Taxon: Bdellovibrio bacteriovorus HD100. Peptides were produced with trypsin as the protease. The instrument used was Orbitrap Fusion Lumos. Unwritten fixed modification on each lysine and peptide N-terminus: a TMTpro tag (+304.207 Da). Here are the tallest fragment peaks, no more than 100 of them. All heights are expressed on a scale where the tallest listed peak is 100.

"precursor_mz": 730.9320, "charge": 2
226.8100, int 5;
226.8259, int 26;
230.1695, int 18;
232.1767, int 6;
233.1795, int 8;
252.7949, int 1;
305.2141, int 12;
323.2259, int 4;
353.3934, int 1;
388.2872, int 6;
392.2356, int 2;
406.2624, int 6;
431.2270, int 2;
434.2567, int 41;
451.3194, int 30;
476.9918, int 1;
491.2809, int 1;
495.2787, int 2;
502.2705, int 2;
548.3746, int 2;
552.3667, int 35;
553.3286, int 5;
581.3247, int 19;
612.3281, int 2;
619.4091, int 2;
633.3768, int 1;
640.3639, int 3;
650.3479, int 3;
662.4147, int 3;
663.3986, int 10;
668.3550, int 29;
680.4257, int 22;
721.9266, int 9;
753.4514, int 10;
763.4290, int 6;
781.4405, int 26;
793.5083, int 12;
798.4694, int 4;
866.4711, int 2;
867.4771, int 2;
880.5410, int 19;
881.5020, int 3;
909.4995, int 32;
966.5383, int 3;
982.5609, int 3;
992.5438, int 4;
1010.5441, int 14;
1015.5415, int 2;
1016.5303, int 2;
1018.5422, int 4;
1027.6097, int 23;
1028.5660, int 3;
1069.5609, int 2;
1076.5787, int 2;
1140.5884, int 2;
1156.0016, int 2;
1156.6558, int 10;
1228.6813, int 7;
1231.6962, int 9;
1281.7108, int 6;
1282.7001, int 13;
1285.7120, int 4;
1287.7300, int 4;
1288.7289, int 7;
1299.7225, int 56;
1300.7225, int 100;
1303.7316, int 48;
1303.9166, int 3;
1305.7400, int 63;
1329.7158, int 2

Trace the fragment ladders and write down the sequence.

Precursor m/z = 730.9320, charge = 2+, neutral mass = 1459.849 Da.

The y series is read from the C-terminus and starts from water plus a proton (19.018):
y1 451.3194: +432.3016 = K(+304.21)
y2 552.3667: +101.0473 = T
y3 680.4257: +128.0590 = Q
y4 793.5083: +113.0826 = L/I
y5 880.5410: +87.0327 = S
y6 1027.6097: +147.0687 = F
Gap from the last y ion to MH+: 433.25 = E with the terminal +304.21

Here is the b series, read from the N-terminus and starting from a proton (1.007):
b1 434.2567: +433.2494 = E with the terminal +304.21
b2 581.3247: +147.0680 = F
b3 668.3550: +87.0303 = S
b4 781.4405: +113.0855 = L/I
b5 909.4995: +128.0590 = Q
b6 1010.5441: +101.0446 = T
The last b ion falls 432.30 short of MH+ minus water, which corresponds to K(+304.21)

The matched sequence, EFSLQTK, has a theoretical mass of 1459.853 Da. The ladders do not distinguish L from I.

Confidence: 99%
Marked peaks: {"y1": 451.3194, "y2": 552.3667, "y3": 680.4257, "y4": 793.5083, "y5": 880.5410, "y6": 1027.6097, "b1": 434.2567, "b2": 581.3247, "b3": 668.3550, "b4": 781.4405, "b5": 909.4995, "b6": 1010.5441, "y3-H2O": 662.4147, "y3-NH3": 663.3986, "b3-H2O": 650.3479, "b4-H2O": 763.4290, "b6-H2O": 992.5438, "a1": 406.2624, "a2": 553.3286, "a3": 640.3639, "a5": 881.5020, "parent-H2O^2+": 721.9266, "whole tag": 305.2141}